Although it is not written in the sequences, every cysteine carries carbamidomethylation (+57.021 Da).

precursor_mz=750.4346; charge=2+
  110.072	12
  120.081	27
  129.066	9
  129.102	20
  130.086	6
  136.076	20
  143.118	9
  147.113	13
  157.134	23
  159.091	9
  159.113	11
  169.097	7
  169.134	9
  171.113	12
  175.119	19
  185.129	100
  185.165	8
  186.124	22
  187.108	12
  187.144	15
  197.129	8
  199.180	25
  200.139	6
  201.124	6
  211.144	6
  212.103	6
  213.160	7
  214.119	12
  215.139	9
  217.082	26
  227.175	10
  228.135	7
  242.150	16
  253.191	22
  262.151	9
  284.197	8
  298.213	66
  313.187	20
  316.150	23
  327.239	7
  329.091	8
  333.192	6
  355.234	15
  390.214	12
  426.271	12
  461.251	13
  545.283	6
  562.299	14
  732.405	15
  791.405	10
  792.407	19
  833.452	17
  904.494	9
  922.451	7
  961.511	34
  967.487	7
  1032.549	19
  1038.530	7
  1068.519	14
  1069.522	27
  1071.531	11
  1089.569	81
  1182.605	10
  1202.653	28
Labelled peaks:
* 147.113 = y(1)+ +K
* 333.192 = y(2)+ +W
* 390.214 = y(3)+ +G
* 461.251 = y(4)+ +A
* 562.299 = y(5)+ +T
* 732.405 = y(7)+ +GL
* 833.452 = y(8)+ +T
* 904.494 = y(9)+ +A
* 961.511 = y(10)+ +G
* 1032.549 = y(11)+ +A
* 1089.569 = y(12)+ +G
* 545.283 = y(12)++
* 1202.653 = y(13)+ +I
* 185.129 = b(2)+ +IA
* 298.213 = b(3)+ +I
* 129.102 = y(1)-H2O+
* 130.086 = y(1)-NH3+
* 157.134 = a(2)+
* 129.066 = int GA
* 143.118 = int IG-CO
* 171.113 = int IG
* 187.144 = int LT-CO
* 197.129 = int LT-H2O
* 199.180 = int II-CO
* 215.139 = int LT
* 227.175 = int II
* 242.150 = int IGA
* 284.197 = int IIG
* 355.234 = int AIIG
* 159.091 = imm. W
Best hit: IAIIGAGATGLTAGWK 0.99
Precursor mass error: +2.6 ppm
From protein: Amine oxidase (Cst_c14210, L7VNQ4)
Location: 3-18

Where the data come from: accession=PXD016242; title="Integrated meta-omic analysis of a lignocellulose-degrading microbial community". Conditions of this sample: organism: SEM1b microbial consortium (Ruminiclostridium thermocellum, Coprothermobacter proteolyticus, Methanothermobacter thermautotrophicus and others); material: cells from culture; medium: spruce cellulose medium; time: 38 h. Digested with trypsin. Acquired on Q Exactive with HCD.